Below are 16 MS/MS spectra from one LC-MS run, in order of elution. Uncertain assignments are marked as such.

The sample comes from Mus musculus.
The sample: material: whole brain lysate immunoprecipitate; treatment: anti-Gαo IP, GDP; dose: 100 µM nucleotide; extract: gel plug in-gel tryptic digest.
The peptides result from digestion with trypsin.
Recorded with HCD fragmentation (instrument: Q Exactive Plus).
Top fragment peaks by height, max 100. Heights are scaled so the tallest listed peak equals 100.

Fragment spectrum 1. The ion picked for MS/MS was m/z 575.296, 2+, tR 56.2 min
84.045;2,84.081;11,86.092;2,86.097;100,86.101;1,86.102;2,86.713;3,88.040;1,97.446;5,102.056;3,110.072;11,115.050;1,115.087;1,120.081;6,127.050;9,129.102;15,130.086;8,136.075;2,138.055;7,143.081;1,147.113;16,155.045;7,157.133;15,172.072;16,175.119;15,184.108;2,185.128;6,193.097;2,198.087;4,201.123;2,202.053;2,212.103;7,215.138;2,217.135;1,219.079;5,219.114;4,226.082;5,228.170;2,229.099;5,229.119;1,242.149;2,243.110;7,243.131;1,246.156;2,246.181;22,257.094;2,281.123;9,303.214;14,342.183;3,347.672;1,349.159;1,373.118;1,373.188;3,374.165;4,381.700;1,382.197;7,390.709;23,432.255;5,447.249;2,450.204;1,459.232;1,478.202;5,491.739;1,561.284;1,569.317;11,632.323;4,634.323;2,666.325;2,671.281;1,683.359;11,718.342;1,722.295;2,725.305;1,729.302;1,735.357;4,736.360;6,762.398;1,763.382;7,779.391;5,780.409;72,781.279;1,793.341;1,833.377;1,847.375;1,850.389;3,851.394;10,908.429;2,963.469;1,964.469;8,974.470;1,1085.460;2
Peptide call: C(pyrocam)IIPNHEKR
Estimated confidence: moderate, 75%
Lower-ranked matches: nothing close
Neutral mass: 1148.577 Da
Labelled peaks: E-H2O immonium (84.05) | K-NH3 immonium (84.08) | L/I immonium (86.10) | E immonium (102.06) | H immonium (110.07) | y1 (175.12) | int. PN-CO (184.11) | int. PN (212.10) | a2 (229.10) | b2 (257.09) | y2 (303.21) | y5++ (342.18) | int. PNH (349.16) | y6-H2O++ (381.70) | y6-NH3++ (382.20) | y6++ (390.71) | y3 (432.26) | y7++ (447.25) | int. PNHE (478.20) | y4 (569.32) | y5-NH3 (666.33) | y5 (683.36) | b6 (718.34) | y6-H2O (762.40) | y6-NH3 (763.38) | y6 (780.41) | b7 (847.38)

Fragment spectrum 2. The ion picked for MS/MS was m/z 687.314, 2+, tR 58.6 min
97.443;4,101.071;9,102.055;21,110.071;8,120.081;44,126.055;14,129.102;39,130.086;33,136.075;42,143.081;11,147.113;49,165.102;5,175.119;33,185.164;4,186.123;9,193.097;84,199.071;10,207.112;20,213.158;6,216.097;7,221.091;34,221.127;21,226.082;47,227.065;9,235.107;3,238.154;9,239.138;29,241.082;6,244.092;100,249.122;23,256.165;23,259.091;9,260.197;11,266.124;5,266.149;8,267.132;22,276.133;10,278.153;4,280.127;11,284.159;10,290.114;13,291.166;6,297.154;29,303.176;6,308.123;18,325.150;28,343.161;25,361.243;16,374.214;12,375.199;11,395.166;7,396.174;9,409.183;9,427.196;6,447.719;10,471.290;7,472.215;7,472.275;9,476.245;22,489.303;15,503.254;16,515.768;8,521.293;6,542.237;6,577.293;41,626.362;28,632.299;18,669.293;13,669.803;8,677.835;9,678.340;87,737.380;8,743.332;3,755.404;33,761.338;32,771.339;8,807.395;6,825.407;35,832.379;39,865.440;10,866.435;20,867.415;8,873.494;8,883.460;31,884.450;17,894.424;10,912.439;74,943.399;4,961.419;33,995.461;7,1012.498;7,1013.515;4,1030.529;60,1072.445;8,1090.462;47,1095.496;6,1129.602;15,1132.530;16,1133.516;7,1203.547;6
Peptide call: (ac)-QLEEAEEEAQR
Estimated confidence: moderate, 75%
Lower-ranked matches: nothing close
Neutral mass: 1372.613 Da
Labelled peaks: Q immonium (101.07) | E immonium (102.06) | a1 (143.08) | y1 (175.12) | a2 (256.17) | b2-H2O (266.15) | b2-NH3 (267.13) | b2 (284.16) | y2 (303.18) | y3 (374.21) | b3-NH3 (396.17) | y4 (503.25) | y5 (632.30) | y6-H2O (743.33) | y6 (761.34) | y7 (832.38) | y8 (961.42) | y9-H2O (1072.45) | y9 (1090.46) | y10 (1203.55)

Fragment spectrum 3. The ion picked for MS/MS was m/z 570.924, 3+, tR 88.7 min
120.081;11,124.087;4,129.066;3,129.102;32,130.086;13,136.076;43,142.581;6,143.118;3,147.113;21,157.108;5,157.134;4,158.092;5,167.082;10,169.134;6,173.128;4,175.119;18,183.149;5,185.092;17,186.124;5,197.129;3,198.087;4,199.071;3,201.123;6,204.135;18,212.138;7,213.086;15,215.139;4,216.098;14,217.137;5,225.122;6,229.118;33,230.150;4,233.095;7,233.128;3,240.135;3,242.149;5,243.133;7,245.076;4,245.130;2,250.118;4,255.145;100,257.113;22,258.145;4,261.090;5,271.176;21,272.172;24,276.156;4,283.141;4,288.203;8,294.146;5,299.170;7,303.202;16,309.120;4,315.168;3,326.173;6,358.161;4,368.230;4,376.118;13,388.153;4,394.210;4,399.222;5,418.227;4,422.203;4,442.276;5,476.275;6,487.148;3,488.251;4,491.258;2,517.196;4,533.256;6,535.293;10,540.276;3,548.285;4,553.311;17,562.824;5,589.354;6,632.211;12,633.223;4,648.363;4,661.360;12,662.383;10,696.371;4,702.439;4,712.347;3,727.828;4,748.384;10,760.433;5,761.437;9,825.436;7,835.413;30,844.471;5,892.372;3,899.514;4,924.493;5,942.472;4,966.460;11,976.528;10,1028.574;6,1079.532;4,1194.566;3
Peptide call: (+26)-TEMEDLMSSKDDVGK
Estimated confidence: strong, 85%
Lower-ranked matches: nothing close
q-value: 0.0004
Neutral mass: 1709.750 Da
Labelled peaks: y1-H2O (129.10) | y1-NH3 (130.09) | y1 (147.11) | y2-H2O (186.12) | y2 (204.14) | a2 (229.12) | b2 (257.11) | y3 (303.20) | int. EDL (358.16) | int. MED (376.12) | b3 (388.15) | y4 (418.23) | b4 (517.20) | y5 (533.26) | y10++ (540.28) | y6 (661.36) | y13++ (727.83) | y7 (748.38) | y8 (835.41) | y9 (966.46) | y10 (1079.53) | y11 (1194.57)

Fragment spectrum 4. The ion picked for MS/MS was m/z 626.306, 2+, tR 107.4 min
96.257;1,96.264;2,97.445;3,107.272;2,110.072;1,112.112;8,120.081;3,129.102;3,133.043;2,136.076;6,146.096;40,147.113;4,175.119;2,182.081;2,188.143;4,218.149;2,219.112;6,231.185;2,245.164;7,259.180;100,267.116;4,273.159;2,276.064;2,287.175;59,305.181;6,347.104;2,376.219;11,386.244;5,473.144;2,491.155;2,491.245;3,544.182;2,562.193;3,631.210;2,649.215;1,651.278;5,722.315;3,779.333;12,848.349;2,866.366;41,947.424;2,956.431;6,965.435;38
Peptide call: (+26)-LFVSGAC(cam)DASAK
Estimated confidence: moderate, 80%
Lower-ranked matches: nothing close
Neutral mass: 1250.597 Da
Labelled peaks: a1 (112.11) | F immonium (120.08) | y1-H2O (129.10) | C(cam) immonium (133.04) | y1 (147.11) | y2 (218.15) | a2 (259.18) | int. C(cam)D (276.06) | b2 (287.18) | y3 (305.18) | int. AC(cam)D (347.10) | y4 (376.22) | b3 (386.24) | y5 (491.25) | y6 (651.28) | y7 (722.32) | y8 (779.33) | y9-H2O (848.35) | y9 (866.37) | b9 (947.42) | y10 (965.44)

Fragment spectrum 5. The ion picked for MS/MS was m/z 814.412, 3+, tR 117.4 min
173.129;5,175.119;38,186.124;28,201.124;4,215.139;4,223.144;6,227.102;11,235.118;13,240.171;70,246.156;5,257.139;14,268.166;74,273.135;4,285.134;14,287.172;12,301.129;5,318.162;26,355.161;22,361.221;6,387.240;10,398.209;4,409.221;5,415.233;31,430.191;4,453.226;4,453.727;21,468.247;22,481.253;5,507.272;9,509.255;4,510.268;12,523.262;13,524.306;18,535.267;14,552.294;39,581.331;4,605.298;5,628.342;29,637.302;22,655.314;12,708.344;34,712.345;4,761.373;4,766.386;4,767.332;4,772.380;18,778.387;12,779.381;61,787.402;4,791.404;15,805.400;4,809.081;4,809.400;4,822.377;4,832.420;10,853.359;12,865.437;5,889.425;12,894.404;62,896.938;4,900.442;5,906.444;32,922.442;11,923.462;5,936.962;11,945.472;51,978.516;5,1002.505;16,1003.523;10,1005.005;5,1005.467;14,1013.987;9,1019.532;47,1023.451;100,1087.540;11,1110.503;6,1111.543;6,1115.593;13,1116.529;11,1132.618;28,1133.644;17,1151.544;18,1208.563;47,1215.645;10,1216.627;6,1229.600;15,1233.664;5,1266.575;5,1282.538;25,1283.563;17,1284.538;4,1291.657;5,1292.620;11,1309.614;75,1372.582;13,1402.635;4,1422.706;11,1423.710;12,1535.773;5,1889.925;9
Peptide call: (+26)-QLFHPEQLITGKEDAANNYAR
Estimated confidence: weak, 60%
Lower-ranked matches: nothing close
Neutral mass: 2440.214 Da
Labelled peaks: y1 (175.12) | int. GK (186.12) | int. IT (215.14) | int. PE (227.10) | int. HP (235.12) | a2 (240.17) | y2 (246.16) | int. FH-CO (257.14) | b2 (268.17) | int. FH (285.13) | int. TGK (287.17) | int. PEQ (355.16) | a3 (387.24) | b3-NH3 (398.21) | y3 (409.22) | b3 (415.23) | int. GKED (430.19) | b7++ (453.73) | int. PEQL (468.25) | b8++ (510.27) | y4 (523.26) | b4-NH3 (535.27) | b4 (552.29) | int. PEQLI (581.33) | y5 (637.30) | y12++ (655.31) | y6 (708.34) | b6 (778.39) | y7 (779.38) | y15++ (832.42) | b7-NH3 (889.43) | y8 (894.40) | y16++ (896.94) | b7 (906.44) | y17-NH3++ (936.96) | y17++ (945.47) | b8-NH3 (1002.51) | y18-H2O++ (1005.01) | y18++ (1013.99) | b8 (1019.53) | y9 (1023.45) | y19++ (1087.54) | b9-NH3 (1115.59) | b9 (1132.62) | y10 (1151.54) | y11 (1208.56) | b10-H2O (1215.65) | b10-NH3 (1216.63) | b10 (1233.66) | y12 (1309.61) | y13 (1422.71) | y13 M+1 (1423.71) | y14 (1535.77) | y17 (1889.93)

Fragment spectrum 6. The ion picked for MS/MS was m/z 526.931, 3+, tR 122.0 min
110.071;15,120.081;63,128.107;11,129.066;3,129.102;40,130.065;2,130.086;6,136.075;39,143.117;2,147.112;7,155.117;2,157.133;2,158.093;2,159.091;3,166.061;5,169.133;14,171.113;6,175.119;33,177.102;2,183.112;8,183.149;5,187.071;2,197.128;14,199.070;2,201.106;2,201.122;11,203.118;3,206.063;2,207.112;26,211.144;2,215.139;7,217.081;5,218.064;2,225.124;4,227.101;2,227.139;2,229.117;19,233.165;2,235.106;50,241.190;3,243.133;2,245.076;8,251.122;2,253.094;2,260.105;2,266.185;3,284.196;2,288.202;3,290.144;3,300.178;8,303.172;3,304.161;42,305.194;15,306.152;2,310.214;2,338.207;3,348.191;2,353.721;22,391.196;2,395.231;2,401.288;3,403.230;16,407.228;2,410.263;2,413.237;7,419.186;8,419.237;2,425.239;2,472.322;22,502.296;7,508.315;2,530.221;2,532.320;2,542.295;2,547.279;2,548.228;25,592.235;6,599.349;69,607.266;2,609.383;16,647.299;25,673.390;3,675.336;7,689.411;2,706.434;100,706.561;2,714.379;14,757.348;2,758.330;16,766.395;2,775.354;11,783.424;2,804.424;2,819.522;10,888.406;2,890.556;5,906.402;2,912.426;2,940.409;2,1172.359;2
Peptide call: (ac)-LKEIFMQVEDER
Estimated confidence: strong, 85%
Lower-ranked matches: nothing close
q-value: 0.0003
Neutral mass: 1577.771 Da
Labelled peaks: F immonium (120.08) | a1 (128.11) | y1-NH3 (158.09) | y1 (175.12) | b2-H2O (266.19) | b2 (284.20) | y2 (304.16) | b3-H2O (395.23) | b3 (413.24) | y3 (419.19) | b4-H2O (508.32) | y4-H2O (530.22) | y4 (548.23) | y5 (647.30) | b5 (673.39) | y6-H2O (757.35) | y6-NH3 (758.33) | y6 (775.35) | b6 (804.42) | y7 (906.40)

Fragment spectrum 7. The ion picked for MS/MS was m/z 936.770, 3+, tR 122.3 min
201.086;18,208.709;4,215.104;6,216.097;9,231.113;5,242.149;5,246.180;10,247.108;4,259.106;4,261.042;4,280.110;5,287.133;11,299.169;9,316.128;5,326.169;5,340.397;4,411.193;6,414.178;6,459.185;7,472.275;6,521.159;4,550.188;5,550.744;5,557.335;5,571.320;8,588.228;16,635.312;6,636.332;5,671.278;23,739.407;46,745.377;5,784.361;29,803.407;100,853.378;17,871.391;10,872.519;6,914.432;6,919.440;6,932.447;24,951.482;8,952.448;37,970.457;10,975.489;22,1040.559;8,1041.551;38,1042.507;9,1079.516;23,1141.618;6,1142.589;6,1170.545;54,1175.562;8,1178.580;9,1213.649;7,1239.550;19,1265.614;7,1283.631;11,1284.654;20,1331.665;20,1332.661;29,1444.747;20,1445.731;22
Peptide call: (ac)-AYHEQLSVAEITNAC(cam)FEPANQM(ox)VK
Estimated confidence: moderate, 80%
Lower-ranked matches: nothing close
Neutral mass: 2807.288 Da
Labelled peaks: int. AE (201.09) | int. TN (216.10) | int. QL (242.15) | y2 (246.18) | int. M(ox)V (247.11) | b2-H2O (259.11) | int. TNA (287.13) | b3 (414.18) | y5-CH4SO (571.32) | y5 (635.31) | b5 (671.28) | y7-CH4SO (739.41) | b6 (784.36) | y7 (803.41) | b7-H2O (853.38) | b7 (871.39) | y8-H2O (914.43) | y8 (932.45) | b8-H2O (952.45) | b8 (970.46) | y9 (1079.52) | b10 (1170.55) | y10 (1239.55) | b11-H2O (1265.61) | b11 (1283.63)

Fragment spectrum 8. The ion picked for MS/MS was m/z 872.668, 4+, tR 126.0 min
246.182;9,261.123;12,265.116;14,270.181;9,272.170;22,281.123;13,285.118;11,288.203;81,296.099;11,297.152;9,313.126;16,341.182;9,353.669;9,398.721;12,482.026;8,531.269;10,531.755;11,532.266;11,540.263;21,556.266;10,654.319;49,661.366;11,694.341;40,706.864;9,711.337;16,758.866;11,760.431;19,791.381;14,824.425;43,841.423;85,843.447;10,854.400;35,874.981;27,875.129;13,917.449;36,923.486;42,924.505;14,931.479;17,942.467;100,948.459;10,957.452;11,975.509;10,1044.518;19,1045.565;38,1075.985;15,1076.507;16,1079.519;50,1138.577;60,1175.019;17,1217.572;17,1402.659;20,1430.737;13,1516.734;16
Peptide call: YPIE(me)HGIITNWDDM(ox)EKIWHHTFYNELR
Estimated confidence: very weak, 25%
Lower-ranked matches: YPIE(me)HGIITNW(ox)DDMEKIWHHTFYNELR (very weak, 10%)
Neutral mass: 3486.643 Da
Labelled peaks, assuming the first: b2 (261.12) | int. E(me)H (281.12) | y2 (288.20) | y8-H2O++ (531.27) | y8-NH3++ (531.76) | y8++ (540.26) | b5 (654.32) | int. PIE(me)HGI (661.37) | y5 (694.34) | b6 (711.34) | b7 (824.43) | y6 (841.42) | y7 (942.47) | y25+++ (1076.51) | y8 (1079.52) | y10 (1402.66)

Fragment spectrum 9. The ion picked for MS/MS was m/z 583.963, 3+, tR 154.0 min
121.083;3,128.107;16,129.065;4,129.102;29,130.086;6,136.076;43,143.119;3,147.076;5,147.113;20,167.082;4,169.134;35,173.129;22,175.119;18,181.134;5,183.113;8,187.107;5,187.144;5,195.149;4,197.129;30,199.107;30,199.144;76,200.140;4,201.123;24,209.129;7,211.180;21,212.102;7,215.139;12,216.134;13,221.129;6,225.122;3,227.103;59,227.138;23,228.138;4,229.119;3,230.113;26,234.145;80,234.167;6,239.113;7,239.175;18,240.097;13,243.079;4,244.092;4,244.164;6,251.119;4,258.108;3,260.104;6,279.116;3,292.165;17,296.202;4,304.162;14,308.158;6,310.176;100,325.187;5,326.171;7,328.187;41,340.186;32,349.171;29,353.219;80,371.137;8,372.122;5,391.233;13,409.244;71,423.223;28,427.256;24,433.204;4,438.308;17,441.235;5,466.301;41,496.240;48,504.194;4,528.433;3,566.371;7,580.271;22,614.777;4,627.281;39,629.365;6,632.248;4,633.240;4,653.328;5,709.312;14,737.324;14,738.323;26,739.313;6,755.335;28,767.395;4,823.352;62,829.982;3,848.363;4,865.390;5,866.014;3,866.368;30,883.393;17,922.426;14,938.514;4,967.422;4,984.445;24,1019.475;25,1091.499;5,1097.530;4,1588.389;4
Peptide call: (ac)-ALTVPELTQQMFDSK
Estimated confidence: strong, 90%
Lower-ranked matches: nothing close
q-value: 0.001
Neutral mass: 1748.867 Da
Labelled peaks: y1-H2O (129.10) | y1-NH3 (130.09) | y1 (147.11) | int. VP-CO (169.13) | int. TV-CO (173.13) | int. TV-H2O (183.11) | int. LT-CO (187.14) | int. VP (197.13) | int. PE-CO (199.11) | a2 (199.14) | int. TV (201.12) | b2-H2O (209.13) | int. TQ-H2O (212.10) | int. LT (215.14) | y2-H2O (216.13) | int. PE (227.10) | b2 (227.14) | int. TQ (230.11) | y2 (234.15) | int. MF-CO (251.12) | int. QM (260.10) | int. MF (279.12) | int. VPE-H2O (308.16) | b3-H2O (310.18) | int. VPE (326.17) | b3 (328.19) | int. PEL (340.19) | y3 (349.17) | b4-H2O (409.24) | b4 (427.26) | int. PELT (441.24) | y4 (496.24) | y5 (627.28) | y6-H2O (737.32) | y6 (755.34) | y7-H2O (865.39) | y7-NH3 (866.37) | y7 (883.39) | y8-NH3 (967.42) | y8 (984.45) | y9 (1097.53)

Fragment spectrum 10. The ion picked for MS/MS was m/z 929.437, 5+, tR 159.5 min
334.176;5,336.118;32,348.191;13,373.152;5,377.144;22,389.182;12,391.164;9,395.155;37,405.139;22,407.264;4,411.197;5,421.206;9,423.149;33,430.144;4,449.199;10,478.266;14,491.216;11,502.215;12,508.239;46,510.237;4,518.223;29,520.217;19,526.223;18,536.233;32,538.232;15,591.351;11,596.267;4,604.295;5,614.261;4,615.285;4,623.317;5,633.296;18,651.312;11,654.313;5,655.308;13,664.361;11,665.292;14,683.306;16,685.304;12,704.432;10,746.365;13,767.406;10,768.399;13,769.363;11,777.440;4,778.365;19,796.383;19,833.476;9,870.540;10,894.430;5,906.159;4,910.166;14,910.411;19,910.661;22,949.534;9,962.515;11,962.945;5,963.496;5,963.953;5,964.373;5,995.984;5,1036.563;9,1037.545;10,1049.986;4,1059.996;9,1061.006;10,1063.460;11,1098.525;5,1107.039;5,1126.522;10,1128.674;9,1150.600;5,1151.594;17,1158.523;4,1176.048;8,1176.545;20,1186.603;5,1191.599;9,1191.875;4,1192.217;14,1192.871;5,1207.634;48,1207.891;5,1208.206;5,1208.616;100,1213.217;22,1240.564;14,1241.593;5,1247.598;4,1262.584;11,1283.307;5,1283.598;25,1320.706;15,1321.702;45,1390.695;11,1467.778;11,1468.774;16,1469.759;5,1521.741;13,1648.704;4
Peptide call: FLSN(deam)GYIPIPGQQDKDNFQETMEAM(ox)HIMGFSHEEILSMLK
Estimated confidence: weak, 45%
Lower-ranked matches: FLSN(deam)GYIPIPGQQDKDNFQETMEAMHIM(ox)GFSHEEILSMLK (very weak, 30%); FLSN(deam)GYIPIPGQQDKDNFQETM(ox)EAMHIMGFSHEEILSMLK (very weak, 10%)
Neutral mass: 4642.149 Da
Labelled peaks, assuming the first: b3 (348.19) | y4 (478.27) | y5 (591.35) | a6 (655.31) | b6-H2O (665.29) | b6 (683.31) | y6 (704.43) | b7-H2O (778.37) | b7 (796.38) | y7 (833.48) | y8 (962.52) | y18++ (1060.00) | y20++ (1176.05) | y20++ M+1 (1176.55) | y10 (1186.60) | y31+++ (1213.22) | y21++ (1240.56) | y12 (1390.70) | y13 (1521.74)

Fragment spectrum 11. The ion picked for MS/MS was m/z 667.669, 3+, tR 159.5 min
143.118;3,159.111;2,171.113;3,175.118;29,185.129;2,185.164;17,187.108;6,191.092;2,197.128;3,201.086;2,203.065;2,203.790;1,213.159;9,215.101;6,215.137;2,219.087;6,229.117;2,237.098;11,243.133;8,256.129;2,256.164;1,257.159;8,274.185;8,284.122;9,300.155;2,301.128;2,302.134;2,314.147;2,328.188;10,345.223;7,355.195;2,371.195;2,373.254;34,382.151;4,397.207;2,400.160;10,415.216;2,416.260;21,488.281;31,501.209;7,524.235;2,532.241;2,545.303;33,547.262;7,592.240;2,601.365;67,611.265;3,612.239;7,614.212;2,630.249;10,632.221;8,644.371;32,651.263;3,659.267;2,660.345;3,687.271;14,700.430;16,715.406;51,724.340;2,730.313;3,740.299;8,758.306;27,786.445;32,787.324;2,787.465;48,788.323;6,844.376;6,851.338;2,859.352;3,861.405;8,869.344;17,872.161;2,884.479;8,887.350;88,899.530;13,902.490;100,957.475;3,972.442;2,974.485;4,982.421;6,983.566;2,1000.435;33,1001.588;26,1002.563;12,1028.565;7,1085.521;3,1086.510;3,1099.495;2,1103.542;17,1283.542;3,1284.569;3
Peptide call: (ac)-GHYTEGAELVDSVLDVVR
Estimated confidence: strong, 85%
Lower-ranked matches: nothing close
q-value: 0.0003
Neutral mass: 1999.985 Da
Labelled peaks: int. SV-CO (159.11) | y1 (175.12) | int. LV-CO (185.16) | int. SV (187.11) | int. AE (201.09) | int. DS (203.07) | int. LV (213.16) | int. VD (215.10) | int. EL-CO (215.14) | b2-H2O (219.09) | int. LD (229.12) | b2 (237.10) | int. EL (243.13) | y2-NH3 (257.16) | y2 (274.19) | int. VDS-H2O (284.12) | int. HY (301.13) | int. VDS (302.13) | int. LVD (328.19) | y3 (373.25) | b3-H2O (382.15) | b3 (400.16) | int. LVDS (415.22) | y4 (488.28) | b4 (501.21) | y5 (601.37) | b5-H2O (612.24) | b5 (630.25) | b6 (687.27) | y6 (700.43) | a7 (730.31) | b7-H2O (740.30) | b7 (758.31) | y7 (787.47) | a8 (859.35) | b8-H2O (869.34) | y8-H2O (884.48) | b8 (887.35) | y8 (902.49) | a9 (972.44) | b9-H2O (982.42) | b9 (1000.44) | b10 (1099.50) | b12-H2O (1283.54)

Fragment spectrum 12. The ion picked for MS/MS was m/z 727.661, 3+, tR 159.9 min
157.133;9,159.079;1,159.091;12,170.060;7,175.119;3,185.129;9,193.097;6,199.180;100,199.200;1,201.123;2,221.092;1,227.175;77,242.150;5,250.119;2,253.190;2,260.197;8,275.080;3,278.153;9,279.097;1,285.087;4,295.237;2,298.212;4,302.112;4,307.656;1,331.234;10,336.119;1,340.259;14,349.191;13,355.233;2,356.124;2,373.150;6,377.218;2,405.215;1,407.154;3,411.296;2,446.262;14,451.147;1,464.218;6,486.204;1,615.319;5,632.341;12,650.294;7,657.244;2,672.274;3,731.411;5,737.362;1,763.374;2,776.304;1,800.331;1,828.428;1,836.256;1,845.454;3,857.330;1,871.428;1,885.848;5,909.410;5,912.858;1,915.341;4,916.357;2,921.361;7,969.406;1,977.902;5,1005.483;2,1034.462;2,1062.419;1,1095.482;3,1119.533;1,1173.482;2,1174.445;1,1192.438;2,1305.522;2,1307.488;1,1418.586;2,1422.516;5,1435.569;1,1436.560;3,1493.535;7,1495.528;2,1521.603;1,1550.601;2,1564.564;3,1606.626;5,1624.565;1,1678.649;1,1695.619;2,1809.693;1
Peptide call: LLLAGYDDFNC(cam)NIWDAMK, carrying a sodium ion in place of a proton (+21.982 Da) at an undetermined site
Estimated confidence: strong, 90%
Lower-ranked matches: nothing close
Neutral mass: 2179.961 Da
Labelled peaks: int. LA-CO (157.13) | W immonium (159.09) | int. LA (185.13) | int. GY-CO (193.10) | a2 (199.18) | int. GY (221.09) | b2 (227.18) | int. LAG (242.15) | int. NC(cam) (275.08) | y2 (278.15) | int. YD (279.10) | int. LLA (298.21) | int. WD (302.11) | int. GYD (336.12) | b3 (340.26) | y3 (349.19) | int. LLAG (355.23) | int. WDA (373.15) | int. LAGY (405.22) | int. AGYD (407.15) | b4 (411.30) | y4 (464.22) | y5 (650.29) | y6 (763.37) | y13++ (857.33) | y14++ (885.85) | y15-NH3++ (912.86) | y15++ (921.36) | y16-NH3++ (969.41) | y16++ (977.90) | y17++ (1034.46) | b12 (1418.59) | y11 (1435.57) | y12 (1550.60)

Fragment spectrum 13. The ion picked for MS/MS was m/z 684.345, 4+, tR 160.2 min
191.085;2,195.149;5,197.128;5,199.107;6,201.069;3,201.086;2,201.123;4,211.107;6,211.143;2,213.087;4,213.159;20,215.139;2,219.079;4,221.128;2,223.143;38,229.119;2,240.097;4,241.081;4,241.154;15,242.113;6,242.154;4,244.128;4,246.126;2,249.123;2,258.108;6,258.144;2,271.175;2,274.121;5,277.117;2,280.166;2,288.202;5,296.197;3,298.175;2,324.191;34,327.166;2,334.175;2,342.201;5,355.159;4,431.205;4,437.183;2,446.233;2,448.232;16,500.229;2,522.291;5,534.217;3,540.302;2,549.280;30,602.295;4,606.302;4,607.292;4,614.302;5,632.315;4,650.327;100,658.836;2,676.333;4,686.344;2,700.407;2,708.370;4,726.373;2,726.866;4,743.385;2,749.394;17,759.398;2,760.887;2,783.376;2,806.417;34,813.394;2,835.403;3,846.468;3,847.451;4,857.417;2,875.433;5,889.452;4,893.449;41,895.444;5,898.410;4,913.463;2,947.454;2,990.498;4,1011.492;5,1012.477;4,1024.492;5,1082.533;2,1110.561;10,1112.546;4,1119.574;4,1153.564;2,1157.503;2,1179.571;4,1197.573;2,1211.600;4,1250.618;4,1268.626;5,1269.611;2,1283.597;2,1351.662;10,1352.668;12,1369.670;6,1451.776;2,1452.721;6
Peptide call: (+26)-LTTPTYGDLNHLVSATMSGVTTC(cam)LR
Estimated confidence: strong, 90%
Lower-ranked matches: nothing close
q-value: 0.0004
Neutral mass: 2733.351 Da
Labelled peaks: int. MS-CO (191.09) | int. TP (199.11) | int. MS-H2O (201.07) | int. VT (201.12) | a2 (213.16) | int. MS (219.08) | b2-H2O (223.14) | int. DL (229.12) | b2 (241.15) | int. SGV (244.13) | int. C(cam)L-CO (246.13) | int. VSA (258.14) | y2-NH3 (271.18) | int. C(cam)L (274.12) | y2 (288.20) | b3-H2O (324.19) | b3 (342.20) | y3-NH3 (431.21) | y3 (448.23) | b5-H2O (522.29) | int. PTYGD (534.22) | b5 (540.30) | y4 (549.28) | y5-H2O (632.32) | y5 (650.33) | b13++ (726.37) | y6 (749.39) | b14-H2O++ (760.89) | y7 (806.42) | y8-H2O (875.43) | y8 (893.45) | y9 (1024.49) | y12 (1283.60) | b12 (1352.67)

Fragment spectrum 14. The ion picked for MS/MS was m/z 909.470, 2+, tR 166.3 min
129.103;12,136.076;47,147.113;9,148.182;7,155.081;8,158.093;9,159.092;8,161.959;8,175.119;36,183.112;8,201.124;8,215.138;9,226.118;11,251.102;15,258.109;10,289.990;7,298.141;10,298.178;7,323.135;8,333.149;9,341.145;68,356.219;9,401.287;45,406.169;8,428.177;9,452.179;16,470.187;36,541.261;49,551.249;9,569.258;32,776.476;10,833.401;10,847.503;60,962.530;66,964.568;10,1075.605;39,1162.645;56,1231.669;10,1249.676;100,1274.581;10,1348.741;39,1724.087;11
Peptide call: KN(-nh3)DEVSSLDAFLDLIR
Estimated confidence: moderate, 70%
Lower-ranked matches: nothing close
Neutral mass: 1816.925 Da
Labelled peaks: y1-NH3 (158.09) | y1 (175.12) | int. SL-H2O (183.11) | int. SL (201.12) | b2 (226.12) | b3-H2O (323.14) | b3 (341.15) | y3 (401.29) | b4-H2O (452.18) | b4 (470.19) | a5 (541.26) | b5-H2O (551.25) | b5 (569.26) | y7 (847.50) | y8 (962.53) | y9 (1075.61) | y10 (1162.65) | y11-H2O (1231.67) | y11 (1249.68) | y12 (1348.74)

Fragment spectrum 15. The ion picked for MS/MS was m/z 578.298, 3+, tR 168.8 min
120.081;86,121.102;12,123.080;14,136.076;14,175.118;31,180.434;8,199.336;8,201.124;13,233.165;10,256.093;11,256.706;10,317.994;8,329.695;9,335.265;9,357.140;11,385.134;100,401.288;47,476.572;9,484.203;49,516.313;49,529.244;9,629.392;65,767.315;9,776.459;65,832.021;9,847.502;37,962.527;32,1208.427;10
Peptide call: (+26)-NDEVSSLDAFLDLIR
Estimated confidence: strong, 90%
Lower-ranked matches: nothing close
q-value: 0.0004
Neutral mass: 1731.872 Da
Labelled peaks: F immonium (120.08) | y1 (175.12) | int. SL (201.12) | b2 (256.09) | a3 (357.14) | b3 (385.13) | y3 (401.29) | b4 (484.20) | y4 (516.31) | y5 (629.39) | y6 (776.46) | y7 (847.50) | y8 (962.53)

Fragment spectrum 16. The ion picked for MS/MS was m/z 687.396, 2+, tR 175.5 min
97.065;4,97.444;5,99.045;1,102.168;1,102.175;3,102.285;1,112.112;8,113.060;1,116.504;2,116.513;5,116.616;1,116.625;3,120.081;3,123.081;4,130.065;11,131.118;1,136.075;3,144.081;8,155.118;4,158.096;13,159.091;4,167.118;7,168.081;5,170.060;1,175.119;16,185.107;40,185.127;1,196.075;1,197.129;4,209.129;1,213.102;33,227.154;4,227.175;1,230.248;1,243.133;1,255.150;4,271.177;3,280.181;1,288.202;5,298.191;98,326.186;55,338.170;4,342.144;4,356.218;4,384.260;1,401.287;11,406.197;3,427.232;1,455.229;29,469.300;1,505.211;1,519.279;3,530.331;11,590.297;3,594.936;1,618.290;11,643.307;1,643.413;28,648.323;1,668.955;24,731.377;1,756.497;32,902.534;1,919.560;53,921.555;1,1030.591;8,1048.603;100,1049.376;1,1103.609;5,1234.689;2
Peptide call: (+26)-LWEYLLELLR
Estimated confidence: strong, 85%
Lower-ranked matches: nothing close
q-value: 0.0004
Neutral mass: 1372.777 Da
Labelled peaks: a1 (112.11) | Y immonium (136.08) | W immonium (159.09) | y1 (175.12) | int. LL (227.18) | int. LE (243.13) | y2-NH3 (271.18) | y2 (288.20) | a2 (298.19) | b2 (326.19) | int. LLE (356.22) | y3-NH3 (384.26) | y3 (401.29) | int. EYL (406.20) | a3 (427.23) | b3 (455.23) | int. LLEL (469.30) | int. EYLL (519.28) | y4 (530.33) | a4 (590.30) | b4 (618.29) | y5 (643.41) | b5 (731.38) | y6 (756.50) | y7-NH3 (902.53) | y7 (919.56) | y8-H2O (1030.59) | y8 (1048.60) | y9 (1234.69)